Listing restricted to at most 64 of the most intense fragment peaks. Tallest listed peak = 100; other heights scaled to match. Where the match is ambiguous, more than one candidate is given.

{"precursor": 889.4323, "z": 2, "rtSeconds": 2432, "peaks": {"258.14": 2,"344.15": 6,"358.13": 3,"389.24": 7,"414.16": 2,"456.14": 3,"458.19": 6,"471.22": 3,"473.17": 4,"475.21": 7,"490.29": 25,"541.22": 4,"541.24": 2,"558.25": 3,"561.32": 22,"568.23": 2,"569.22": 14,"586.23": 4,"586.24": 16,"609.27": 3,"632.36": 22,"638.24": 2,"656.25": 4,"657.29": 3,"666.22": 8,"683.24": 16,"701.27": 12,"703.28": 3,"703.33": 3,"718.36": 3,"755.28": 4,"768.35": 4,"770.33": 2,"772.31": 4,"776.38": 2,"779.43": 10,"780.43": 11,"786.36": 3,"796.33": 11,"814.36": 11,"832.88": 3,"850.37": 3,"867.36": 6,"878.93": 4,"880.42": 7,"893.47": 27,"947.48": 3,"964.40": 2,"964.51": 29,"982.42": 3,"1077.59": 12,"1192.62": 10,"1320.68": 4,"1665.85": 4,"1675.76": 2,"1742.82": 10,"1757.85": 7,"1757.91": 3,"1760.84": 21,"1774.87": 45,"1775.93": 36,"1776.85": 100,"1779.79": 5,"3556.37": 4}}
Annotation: 389.24 y3, 490.29 y4, 561.32 y5, 632.36 y6, 779.43 y7, 893.47 y8, 964.51 y9, 1077.59 y10, 1192.62 y11, 1320.68 y12, 832.88 y15^2, 344.15 b3, 458.19 b4, 586.24 b5, 701.27 b6, 814.36 b7, 258.14 y2-18, 947.48 y9-17, 568.23 b5-18, 569.22 b5-17, 982.42 b9-17, 558.25 a5, 786.36 a7, 880.42 parent-18^2, 358.13 internal DNQ, 471.22 internal NQDL, 473.17 internal DDNQ
Putative peptide: LDDNQDLANFAATLEK
Match confidence: 0.99
Elemental formula: C76H120N20O29; Intensity explained: 43%; Bonds covered: 12 of 15; Source protein: Isocitrate dehydrogenase [NADP] (CCNA_02607, A0A0H3C9I5); Protein positions: 344-359; Neutral mass: 1776.850 Da; Residues the ladder does not order: L14-K16

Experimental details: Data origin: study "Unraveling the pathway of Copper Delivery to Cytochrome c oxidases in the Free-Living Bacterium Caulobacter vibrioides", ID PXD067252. The sample was taken from Caulobacter vibrioides NA1000. Sample details: strain: NA1000; material: whole cells. Protease for the digest: trypsin. The experiment used timsTOF Pro as its mass spectrometer.